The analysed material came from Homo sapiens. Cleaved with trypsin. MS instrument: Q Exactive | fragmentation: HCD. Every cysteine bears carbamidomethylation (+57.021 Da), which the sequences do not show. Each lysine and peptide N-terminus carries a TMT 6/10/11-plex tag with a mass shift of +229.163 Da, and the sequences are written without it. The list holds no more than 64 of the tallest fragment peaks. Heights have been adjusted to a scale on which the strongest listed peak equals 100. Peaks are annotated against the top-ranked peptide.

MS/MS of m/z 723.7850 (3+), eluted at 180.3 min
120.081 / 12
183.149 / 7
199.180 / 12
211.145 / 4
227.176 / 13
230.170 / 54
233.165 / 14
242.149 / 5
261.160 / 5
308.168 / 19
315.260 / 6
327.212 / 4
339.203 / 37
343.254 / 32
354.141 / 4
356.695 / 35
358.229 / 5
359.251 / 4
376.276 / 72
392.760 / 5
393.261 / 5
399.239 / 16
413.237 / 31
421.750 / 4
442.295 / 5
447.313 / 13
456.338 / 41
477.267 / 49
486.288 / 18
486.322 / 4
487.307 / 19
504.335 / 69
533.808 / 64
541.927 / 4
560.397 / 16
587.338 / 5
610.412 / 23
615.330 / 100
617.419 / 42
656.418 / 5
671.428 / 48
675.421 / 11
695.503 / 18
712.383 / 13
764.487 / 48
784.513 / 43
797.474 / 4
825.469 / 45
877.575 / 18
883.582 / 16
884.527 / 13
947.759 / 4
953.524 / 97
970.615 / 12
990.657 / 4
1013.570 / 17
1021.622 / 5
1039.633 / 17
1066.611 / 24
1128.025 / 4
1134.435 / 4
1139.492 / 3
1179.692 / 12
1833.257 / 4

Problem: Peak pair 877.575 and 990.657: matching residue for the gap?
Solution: Subtraction gives 113.082, which matches the residue mass of leucine or isoleucine (L/I) (113.084).

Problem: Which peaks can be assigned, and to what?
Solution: 376.276 -> y1 +K; 504.335 -> y2 +Q; 617.419 -> y3 +L; 764.487 -> y4 +F; 877.575 -> y5 +I; 990.657 -> y6 +L; 358.229 -> b1 +Q; 486.288 -> b2 +Q; 615.330 -> b3 +E; 712.383 -> b4 +P; 825.469 -> b5 +I; 953.524 -> b6 +Q; 1066.611 -> b7 +I; 1179.692 -> b8 +L; 359.251 -> y1-NH3; 486.322 -> y2-H2O; 487.307 -> y2-NH3; 587.338 -> a3; 797.474 -> a5; 183.149 -> int. PI-CO; 199.180 -> int. IL-CO; 211.145 -> int. PI; 227.176 -> int. IL; 233.165 -> int. IF-CO; 242.149 -> int. IQ; 261.160 -> int. IF; 339.203 -> int. PIQ; 120.081 -> imm F; 230.170 -> tag ion

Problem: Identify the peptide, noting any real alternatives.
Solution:
#1 QQEPIQILLIFLQK	99%

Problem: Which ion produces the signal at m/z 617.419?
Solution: At m/z 617.419: y3, corresponding to the last 3 residues (LQK), charge 1+.

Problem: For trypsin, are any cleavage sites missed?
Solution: No, none.

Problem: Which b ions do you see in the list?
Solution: b1, b2, b3, b4, b5, b6, b7 and b8.

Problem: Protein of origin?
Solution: SCY1-like protein 2 (SCYL2, Q6P3W7), residues 419 to 432.